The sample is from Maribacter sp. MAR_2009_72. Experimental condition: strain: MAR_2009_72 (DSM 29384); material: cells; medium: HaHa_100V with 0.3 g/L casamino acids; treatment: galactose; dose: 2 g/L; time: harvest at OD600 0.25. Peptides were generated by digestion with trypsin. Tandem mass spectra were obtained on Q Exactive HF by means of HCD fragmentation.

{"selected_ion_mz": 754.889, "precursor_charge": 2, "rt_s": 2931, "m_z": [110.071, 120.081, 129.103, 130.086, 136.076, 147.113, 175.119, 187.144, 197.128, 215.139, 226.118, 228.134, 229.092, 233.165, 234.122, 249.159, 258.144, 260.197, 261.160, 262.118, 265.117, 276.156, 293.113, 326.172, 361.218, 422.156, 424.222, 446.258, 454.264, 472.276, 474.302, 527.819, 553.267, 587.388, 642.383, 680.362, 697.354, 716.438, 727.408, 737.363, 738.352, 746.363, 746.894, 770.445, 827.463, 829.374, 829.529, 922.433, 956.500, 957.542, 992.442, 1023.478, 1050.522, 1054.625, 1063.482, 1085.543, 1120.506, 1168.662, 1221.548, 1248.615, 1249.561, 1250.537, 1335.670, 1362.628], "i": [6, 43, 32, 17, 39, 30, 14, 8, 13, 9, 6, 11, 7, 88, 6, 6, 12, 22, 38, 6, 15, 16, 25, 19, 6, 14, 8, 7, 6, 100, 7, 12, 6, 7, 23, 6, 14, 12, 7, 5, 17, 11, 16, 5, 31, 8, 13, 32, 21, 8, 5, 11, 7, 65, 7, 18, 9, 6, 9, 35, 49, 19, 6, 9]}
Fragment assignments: y1 at 147.11, y2 at 276.16, y4 at 472.28, y6 at 642.38, y7 at 770.45, y8 at 827.46, y9 at 956.50, y10 at 1085.54, y11 at 1248.62, b2 at 261.16, b3 at 424.22, b4 at 553.27, y1-H2O at 129.10, y1-NH3 at 130.09, y2-H2O at 258.14, y4-H2O at 454.26, a2 at 233.17, internal-PV at 197.13, internal-YE-CO at 265.12, internal-YE at 293.11, internal-PVE at 326.17, internal-YEE at 422.16, imm F at 120.08, imm Y at 136.08
Possible sequences:
#1 FIYEEGQGLPVEK - high
Calculated monoisotopic mass: 1507.7559 Da
Share of listed intensity explained: 57%
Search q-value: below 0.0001
Order taken from the database: F1-I2, G8-L9, P10-V11